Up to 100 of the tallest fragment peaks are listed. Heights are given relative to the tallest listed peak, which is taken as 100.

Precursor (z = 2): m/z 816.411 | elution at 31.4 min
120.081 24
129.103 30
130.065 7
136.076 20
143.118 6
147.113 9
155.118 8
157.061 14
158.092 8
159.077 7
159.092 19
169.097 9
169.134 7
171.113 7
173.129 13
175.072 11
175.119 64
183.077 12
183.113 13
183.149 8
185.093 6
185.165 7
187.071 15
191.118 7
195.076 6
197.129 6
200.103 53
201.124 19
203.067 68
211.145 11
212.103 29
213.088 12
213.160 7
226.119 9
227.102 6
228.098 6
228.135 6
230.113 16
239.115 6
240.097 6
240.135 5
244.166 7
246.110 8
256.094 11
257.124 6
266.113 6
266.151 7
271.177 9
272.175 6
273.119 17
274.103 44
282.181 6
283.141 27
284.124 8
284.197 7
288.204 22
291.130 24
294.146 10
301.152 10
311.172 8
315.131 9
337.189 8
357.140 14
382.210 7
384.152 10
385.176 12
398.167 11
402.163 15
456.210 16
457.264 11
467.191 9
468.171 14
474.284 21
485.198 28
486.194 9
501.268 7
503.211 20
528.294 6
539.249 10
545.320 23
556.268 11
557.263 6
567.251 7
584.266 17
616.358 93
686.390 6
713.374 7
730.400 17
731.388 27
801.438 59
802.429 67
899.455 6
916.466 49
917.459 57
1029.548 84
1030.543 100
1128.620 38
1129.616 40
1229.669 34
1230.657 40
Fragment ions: 175.119 y1, 288.204 y2, 474.284 y3, 545.320 y4, 616.358 y5, 730.400 y6, 801.438 y7, 916.466 y8, 1029.548 y9, 1128.620 y10, 1229.669 y11, 203.067 b2, 274.103 b3, 402.163 b4, 503.211 b5, 158.092 y1-17, 271.177 y2-17, 528.294 y4-17, 713.374 y6-17, 256.094 b3-18, 384.152 b4-18, 485.198 b5-18, 584.266 b6-18, 175.072 a2, 246.110 a3, 159.077 internal DA-28, 173.129 internal TV-28, 183.113 internal TV-18, 185.165 internal VL-28, 187.071 internal DA, 200.103 internal AQ, 201.124 internal TV, 212.103 internal QT-18, 213.160 internal VL, 230.113 internal QT, 257.124 internal ANA, 283.141 internal AQT-18, 301.152 internal AQT, 315.131 internal DAQ, 159.092 imm W, 1030.543 y9 isotope, 1129.616 y10 isotope
Proposed peptide: SDAQTVLDANAAWLR with an M+1 precursor (confidence 85%) / SDAQTVLDAN[Deamidated]AAWLR (confidence 5%)
Either deamidation, or the instrument picked a heavier isotope.
Calculated monoisotopic mass: 1629.8111 Da
Share of listed intensity explained: 62%
Species: Nitrospira moscoviensis
Neutral mass: 1630.807 Da (M+1 peak)
Order not fixed by the main ion series: S1-D2

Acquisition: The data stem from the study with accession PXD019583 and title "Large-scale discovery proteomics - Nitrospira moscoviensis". Taxon: Nitrospira moscoviensis. Conditions of this sample: strain: M-1; genome: NZ_CP011801.1; material: cells; medium: NOB mineral salts medium with nitrite; setting: membrane bioreactor, steady state; extract: membrane protein fraction (DDM solubilised). Proteins were digested with trypsin. Acquisition instrument: Q Exactive.